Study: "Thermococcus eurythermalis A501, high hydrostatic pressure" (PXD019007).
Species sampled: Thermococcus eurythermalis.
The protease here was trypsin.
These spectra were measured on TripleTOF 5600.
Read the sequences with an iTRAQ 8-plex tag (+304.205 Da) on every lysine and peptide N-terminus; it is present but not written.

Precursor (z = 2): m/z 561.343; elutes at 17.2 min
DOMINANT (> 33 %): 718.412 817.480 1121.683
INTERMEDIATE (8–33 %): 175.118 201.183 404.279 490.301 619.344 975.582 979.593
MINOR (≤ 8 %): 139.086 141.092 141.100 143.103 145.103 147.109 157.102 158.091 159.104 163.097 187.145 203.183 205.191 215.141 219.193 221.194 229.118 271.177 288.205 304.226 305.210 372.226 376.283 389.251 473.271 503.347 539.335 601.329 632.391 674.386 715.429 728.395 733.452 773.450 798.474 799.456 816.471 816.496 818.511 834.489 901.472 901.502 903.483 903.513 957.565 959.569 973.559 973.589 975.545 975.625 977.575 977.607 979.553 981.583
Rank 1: VVETTLR (confident)
Formula: C42[13C]7H88N13[15N]O15 | Calculated monoisotopic mass: 1120.6759 Da | Matched intensity: 53% | Cleavages seen: 6 of 6 | Source protein: Small ribosomal subunit protein eS1 (rps3ae, A0A097QVS8) | Protein's organism: Thermococcus eurythermalis | Precursor neutral mass: 1120.671 Da | Order taken from the database: none
Assigned peaks: 158.091 = y1-NH3 | 175.118 = y1 | 271.177 = y2-NH3 | 288.205 = y2 | 372.226 = y3-NH3 | 376.283 = a1 | 389.251 = y3 | 404.279 = b1 | 473.271 = y4-NH3 | 490.301 = y4 | 503.347 = b2 | 601.329 = y5-H2O | 619.344 = y5 | 632.391 = b3 | 715.429 = b4-H2O | 718.412 = y6 | 733.452 = b4 | 816.471 = b5-H2O | 834.489 = b5 | 1121.683 = p